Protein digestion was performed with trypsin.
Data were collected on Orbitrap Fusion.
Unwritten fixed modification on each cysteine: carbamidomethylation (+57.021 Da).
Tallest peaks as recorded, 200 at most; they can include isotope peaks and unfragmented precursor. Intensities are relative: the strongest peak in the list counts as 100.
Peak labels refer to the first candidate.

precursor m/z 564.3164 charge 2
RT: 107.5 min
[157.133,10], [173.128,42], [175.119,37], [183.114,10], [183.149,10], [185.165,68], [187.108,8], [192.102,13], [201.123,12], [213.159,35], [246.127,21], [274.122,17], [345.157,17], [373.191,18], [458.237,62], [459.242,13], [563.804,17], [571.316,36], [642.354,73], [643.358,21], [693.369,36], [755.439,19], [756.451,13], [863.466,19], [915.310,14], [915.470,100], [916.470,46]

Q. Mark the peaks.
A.
y1 +R: 175.119
y4 +GPE: 458.237
y5 +L: 571.316
y6 +A: 642.354
y7 +L: 755.439
y8 +C: 915.470
b2 +VI: 213.159
b3 +C: 373.191
a2: 185.165
internal IC-CO: 246.127
internal IC: 274.122
internal CLA: 345.157
y4 M+1: 459.242
y6 M+1: 643.358
y8 M+1: 916.470

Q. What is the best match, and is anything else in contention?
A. VICLALGPER
Assignment confidence: 99%